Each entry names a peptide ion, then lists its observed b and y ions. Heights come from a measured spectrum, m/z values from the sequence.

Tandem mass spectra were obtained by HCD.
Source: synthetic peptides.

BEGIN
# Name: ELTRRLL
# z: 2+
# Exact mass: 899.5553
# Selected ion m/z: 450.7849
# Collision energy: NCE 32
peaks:
[132.102,400] y1
[243.134,250] b2
[245.186,117] y2
[279.198,50] y4²⁺
[328.696,849] b5²⁺
[329.722,416] y5²⁺
[385.238,816] b6²⁺
[386.264,999] y6²⁺
[401.287,300] y3
[500.283,83] b4
[658.436,67] y5
END

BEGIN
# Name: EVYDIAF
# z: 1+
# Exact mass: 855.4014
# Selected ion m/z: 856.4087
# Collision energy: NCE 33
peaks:
[229.118,999] b2
[237.123,160] y2
[392.182,519] b3
[507.209,939] b4
[620.293,160] b5
END

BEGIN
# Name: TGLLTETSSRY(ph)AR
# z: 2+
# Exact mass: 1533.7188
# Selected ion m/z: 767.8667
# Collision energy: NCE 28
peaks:
[159.076,60] b2
[175.119,549] y1
[246.156,50] y2
[272.160,999] b3
[385.245,230] b4
[460.703,180] y7²⁺
[486.292,80] b5
[489.186,90] y3
[525.224,90] y8²⁺
[575.748,819] y9²⁺
[632.290,689] y10²⁺
[645.287,70] y4
[688.832,490] y11²⁺
[717.343,220] y12²⁺
[732.319,70] y5
[819.351,350] y6
[920.399,539] y7
[1049.441,370] y8
[1150.489,589] y9
[1263.573,200] y10
[1360.614,300] b12
END

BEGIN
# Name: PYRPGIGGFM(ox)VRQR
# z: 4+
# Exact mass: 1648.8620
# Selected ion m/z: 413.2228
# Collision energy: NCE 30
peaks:
[175.119,40] y1
[209.116,10] b3²⁺
[261.123,10] b2
[279.677,10] y4²⁺
[286.153,40] b5²⁺
[303.178,20] y2
[342.695,20] b6²⁺
[353.195,20] y5²⁺
[399.716,30] b8²⁺
[411.889,30] y11³⁺
[417.224,30] b3
[426.729,20] y6²⁺
[455.240,30] y7²⁺
[463.923,120] y12³⁺
[473.251,20] b9²⁺
[483.751,190] y8²⁺
[518.277,999] y13³⁺
[540.293,20] y9²⁺
[568.803,20] y10²⁺
[571.299,130] b5
[617.330,110] y11²⁺
[684.383,10] b6
[798.426,20] b8
END

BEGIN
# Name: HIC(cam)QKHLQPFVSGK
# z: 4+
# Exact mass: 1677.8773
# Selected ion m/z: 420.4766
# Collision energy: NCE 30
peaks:
[147.113,260] y1
[204.134,360] y2
[251.150,310] b2
[291.166,999] y3
[317.682,230] y6²⁺
[334.171,100] b5²⁺
[349.184,120] b8³⁺
[381.534,180] b9³⁺
[390.235,629] y4
[402.700,160] b6²⁺
[411.181,30] b3
[430.557,20] b10³⁺
[459.242,240] b7²⁺
[523.272,330] b8²⁺
[537.303,250] y5
[539.240,60] b4
[571.798,20] b9²⁺
[634.356,430] y6
[645.332,100] b10²⁺
[667.334,120] b5
END

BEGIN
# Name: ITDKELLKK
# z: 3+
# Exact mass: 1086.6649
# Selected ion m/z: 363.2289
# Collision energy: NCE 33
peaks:
[147.113,999] y1
[215.139,220] b2
[275.208,579] y2
[379.760,210] y6²⁺
[388.292,280] y3
[437.274,360] y7²⁺
[458.261,160] b4
[501.376,300] y4
[587.304,80] b5
[630.419,609] y5
[700.388,40] b6
[758.513,120] y6
[873.540,190] y7
END

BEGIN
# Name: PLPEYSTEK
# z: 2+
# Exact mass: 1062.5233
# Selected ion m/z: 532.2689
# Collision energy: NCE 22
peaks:
[211.144,839] b2
[427.201,599] y7²⁺
[483.743,50] y8²⁺
[627.298,20] y5
[756.341,10] y6
[853.394,999] y7
[966.478,20] y8
END

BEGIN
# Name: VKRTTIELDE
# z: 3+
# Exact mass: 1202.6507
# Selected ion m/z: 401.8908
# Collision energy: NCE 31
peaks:
[148.060,999] y1
[228.171,40] b2
[263.087,200] y2
[293.687,20] b5²⁺
[350.229,270] b6²⁺
[384.272,80] b3
[414.751,579] b7²⁺
[471.293,320] b8²⁺
[528.806,320] b9²⁺
[586.367,110] b5
[699.451,220] b6
[828.494,539] b7
END

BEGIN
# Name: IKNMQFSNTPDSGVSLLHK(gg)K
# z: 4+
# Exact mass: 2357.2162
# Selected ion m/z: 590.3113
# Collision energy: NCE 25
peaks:
[147.113,40] y1
[242.186,40] b2
[263.658,20] y3²⁺
[356.229,20] b3
[389.251,30] y2
[420.259,20] y6²⁺
[432.242,220] y11³⁺
[465.925,40] y12³⁺
[482.239,40] b8²⁺
[498.303,20] y8²⁺
[526.310,40] y3
[532.763,160] b9²⁺
[541.819,100] y9²⁺
[581.290,160] b10²⁺
[599.333,80] y10²⁺
[615.328,50] b5
[647.859,999] y11²⁺
[668.339,30] y17³⁺
[698.383,140] y12²⁺
[749.051,80] y19³⁺
[755.405,140] y13²⁺
[762.397,80] b6
[798.921,130] y14²⁺
[839.510,40] y6
[849.429,30] b7
[872.455,40] y15²⁺
[963.472,90] b8
[1064.519,60] b9
END

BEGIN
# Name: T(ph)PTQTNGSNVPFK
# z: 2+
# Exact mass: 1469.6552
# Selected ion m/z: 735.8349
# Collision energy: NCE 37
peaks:
[147.113,220] y1
[279.074,30] b2
[294.181,260] y2
[391.234,999] y3
[490.302,70] y4
[604.345,40] y5
[645.328,60] y12²⁺
[691.377,50] y6
[748.399,80] y7
[862.442,90] y8
[963.489,150] y9
[1091.548,80] y10
[1192.596,30] y11
END

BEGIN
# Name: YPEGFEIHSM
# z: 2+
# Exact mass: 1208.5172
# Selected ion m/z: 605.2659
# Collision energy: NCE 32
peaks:
[150.058,52] y1
[237.090,190] y2
[261.123,241] b2
[374.149,534] y3
[390.166,103] b3
[487.233,224] y4
[523.734,999] y9²⁺
[530.740,52] b9²⁺
[616.276,138] y5
[723.298,103] b6
[763.344,86] y6
[820.366,500] y7
[836.383,327] b7
[949.408,465] y8
[973.441,34] b8
[1046.461,190] y9
END

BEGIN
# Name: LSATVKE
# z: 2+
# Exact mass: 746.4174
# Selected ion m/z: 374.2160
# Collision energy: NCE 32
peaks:
[148.060,60] y1
[201.123,240] b2
[272.160,10] b3
[276.155,999] y2
[373.208,10] b4
[375.224,210] y3
[472.277,20] b5
[476.271,160] y4
[547.309,280] y5
[634.341,529] y6
END

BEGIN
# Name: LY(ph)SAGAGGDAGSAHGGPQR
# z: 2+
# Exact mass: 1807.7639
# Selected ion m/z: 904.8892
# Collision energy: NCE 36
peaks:
[175.119,140] y1
[303.178,10] y2
[357.121,589] b2
[400.230,150] y3
[433.715,20] y9²⁺
[444.153,410] b3
[457.252,210] y4
[469.234,60] y10²⁺
[514.273,699] y5
[515.190,80] b4
[555.258,60] y12²⁺
[572.212,60] b5
[583.768,130] y13²⁺
[619.287,80] y14²⁺
[643.249,20] b6
[647.798,180] y15²⁺
[651.332,420] y6
[683.316,110] y16²⁺
[722.369,230] y7
[726.832,180] y17²⁺
[809.401,170] y8
[866.423,490] y9
[937.460,769] y10
[1052.487,200] y11
[1109.508,330] y12
[1166.530,999] y13
[1237.567,310] y14
[1294.588,649] y15
[1365.625,170] y16
[1452.657,180] y17
END